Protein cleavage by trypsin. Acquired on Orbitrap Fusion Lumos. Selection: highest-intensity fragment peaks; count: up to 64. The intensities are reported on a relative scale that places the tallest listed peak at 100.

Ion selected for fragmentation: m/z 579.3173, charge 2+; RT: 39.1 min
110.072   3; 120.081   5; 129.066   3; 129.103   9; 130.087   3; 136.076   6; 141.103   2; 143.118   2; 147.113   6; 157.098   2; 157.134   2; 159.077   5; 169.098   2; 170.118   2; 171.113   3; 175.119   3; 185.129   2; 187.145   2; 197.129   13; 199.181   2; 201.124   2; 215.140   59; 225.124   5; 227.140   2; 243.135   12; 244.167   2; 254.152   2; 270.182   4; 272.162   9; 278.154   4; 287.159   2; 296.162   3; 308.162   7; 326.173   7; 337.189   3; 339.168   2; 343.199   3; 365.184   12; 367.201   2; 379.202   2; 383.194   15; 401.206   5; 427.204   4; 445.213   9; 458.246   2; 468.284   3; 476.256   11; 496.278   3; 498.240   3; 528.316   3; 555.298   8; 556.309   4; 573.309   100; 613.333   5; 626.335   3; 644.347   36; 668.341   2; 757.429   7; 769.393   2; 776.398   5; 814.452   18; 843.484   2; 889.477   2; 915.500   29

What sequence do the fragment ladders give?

For the precursor at m/z 579.3173 in charge state 2+, the neutral mass is 1156.620 Da.

y series, reading in from the C-terminus, initial value water plus a proton (19.018):
y1 147.113: +128.095 = K
y2 278.154: +131.041 = M
y3 379.202: +101.048 = T
y4 476.256: +97.054 = P
y5 573.309: +97.053 = P
y6 644.347: +71.038 = A
y7 757.429: +113.082 = L/I
y9 915.500: +158.071 = perhaps A + S, or G + T (order unknown)
MH+ exceeds the last y ion by 242.13, corresponding to perhaps E + L/I, or K + N (order unknown)

b ions in order from the N-terminus, measured from a proton (1.007):
b2 243.135: +242.128 = perhaps E + L/I, or K + N (order unknown)
b4 401.206: +158.071 = perhaps A + S, or G + T (order unknown)

Reading, N- to C-terminus: [242.128 Da][158.071 Da]LAPPTMK (unresolved stretches are given as masses). Mass does not tell L from I, so L stands for either.

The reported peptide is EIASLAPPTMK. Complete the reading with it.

- EI: calculated 242.127, observed 242.128
- AS: calculated 158.069, observed 158.071
Whole peptide: calculated 1156.616 Da, measured 1156.620.

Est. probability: 99%
Peak assignments:
y(1)-H2O 129.103
y(1)-NH3 130.087
internal AP-CO 141.103
y(1) 147.113
internal IA-CO 157.134
internal AS 159.077
internal AP 169.098
internal IA 185.129
internal SL 201.124
a(2) 215.140
b(2)-H2O 225.124
b(2) 243.135
internal IAS-H2O 254.152
internal IAS 272.162
y(2) 278.154
y(5)^2+ 287.159
b(3)-H2O 296.162
internal ASLA 343.199
internal APPT 367.201
y(3) 379.202
b(4)-H2O 383.194
b(4) 401.206
internal PPTM 427.204
y(4)-H2O 458.246
y(4) 476.256
b(5)-H2O 496.278
y(5)-H2O 555.298
y(5) 573.309
y(6)-H2O 626.335
y(6) 644.347
y(7) 757.429
y(9) 915.500